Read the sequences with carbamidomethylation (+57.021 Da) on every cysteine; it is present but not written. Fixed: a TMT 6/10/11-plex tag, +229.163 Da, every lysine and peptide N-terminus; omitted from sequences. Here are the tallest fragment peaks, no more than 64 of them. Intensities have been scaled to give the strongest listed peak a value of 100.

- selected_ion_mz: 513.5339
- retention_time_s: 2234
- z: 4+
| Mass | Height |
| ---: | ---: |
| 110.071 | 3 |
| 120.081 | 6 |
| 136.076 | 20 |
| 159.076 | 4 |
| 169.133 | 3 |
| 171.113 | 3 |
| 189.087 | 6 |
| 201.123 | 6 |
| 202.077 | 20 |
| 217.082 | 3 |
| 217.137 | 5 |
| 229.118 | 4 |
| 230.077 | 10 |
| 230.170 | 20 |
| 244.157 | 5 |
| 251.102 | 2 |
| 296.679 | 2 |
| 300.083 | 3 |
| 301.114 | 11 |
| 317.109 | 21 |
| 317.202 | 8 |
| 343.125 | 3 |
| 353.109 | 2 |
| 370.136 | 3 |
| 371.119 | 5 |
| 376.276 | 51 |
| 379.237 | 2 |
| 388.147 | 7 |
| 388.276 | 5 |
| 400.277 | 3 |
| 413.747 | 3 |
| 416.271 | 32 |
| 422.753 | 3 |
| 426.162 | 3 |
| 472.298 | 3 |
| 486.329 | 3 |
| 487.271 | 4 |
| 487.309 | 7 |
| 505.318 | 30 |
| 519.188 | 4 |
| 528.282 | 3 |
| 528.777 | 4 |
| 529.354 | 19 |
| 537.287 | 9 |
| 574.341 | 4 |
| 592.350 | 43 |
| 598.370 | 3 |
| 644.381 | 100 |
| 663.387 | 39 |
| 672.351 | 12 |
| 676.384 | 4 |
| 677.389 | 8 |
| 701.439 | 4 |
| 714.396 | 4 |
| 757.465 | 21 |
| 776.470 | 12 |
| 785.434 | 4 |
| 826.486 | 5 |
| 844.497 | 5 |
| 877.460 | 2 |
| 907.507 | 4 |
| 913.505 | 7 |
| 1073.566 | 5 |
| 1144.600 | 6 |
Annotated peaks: 376.276 (y1 +K); 505.318 (y2 +E); 592.350 (y3 +S); 296.679 (y3^2); 663.387 (y4 +A); 776.470 (y5 +I); 907.507 (y6 +M); 317.202 (b1 +S); 416.271 (b2 +V); 529.354 (b3 +L); 644.381 (b4 +D); 757.465 (b5 +I); 844.497 (b6 +S); 1073.566 (b8 +ND); 1144.600 (b9 +A); 487.309 (y2-18); 244.157 (y2-18^2); 574.341 (y3-18); 826.486 (b6-18); 388.276 (a2); 159.076 (int AS); 189.087 (int SE-28); 201.123 (int IS); 217.082 (int SE); 229.118 (int LD); 230.077 (int ND); 301.114 (int NDA); 317.109 (int SND); 388.147 (int SNDA); 230.170 (tag ion)
Suggested sequence: SVLDISNDAMIASEK [99%]
Modified residues: only the fixed ones
Elemental formula: C82[13C]8H153N19[15N]2O30S
Calculated mass: 2050.1022 Da
Mass error: +2.1 ppm
Explained intensity: 74%
Residues whose order the peaks leave open: N7-D8

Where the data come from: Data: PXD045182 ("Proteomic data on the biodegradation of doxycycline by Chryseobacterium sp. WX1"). Origin (species): Chryseobacterium sp. P567. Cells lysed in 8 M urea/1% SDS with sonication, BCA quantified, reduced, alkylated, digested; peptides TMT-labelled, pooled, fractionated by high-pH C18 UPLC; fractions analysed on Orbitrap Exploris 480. Conditions of this sample: strain: WX1; material: cells; time: 24 h; medium: doxycycline degradation medium. Protease: trypsin. Instrument: Orbitrap Exploris 480, HCD.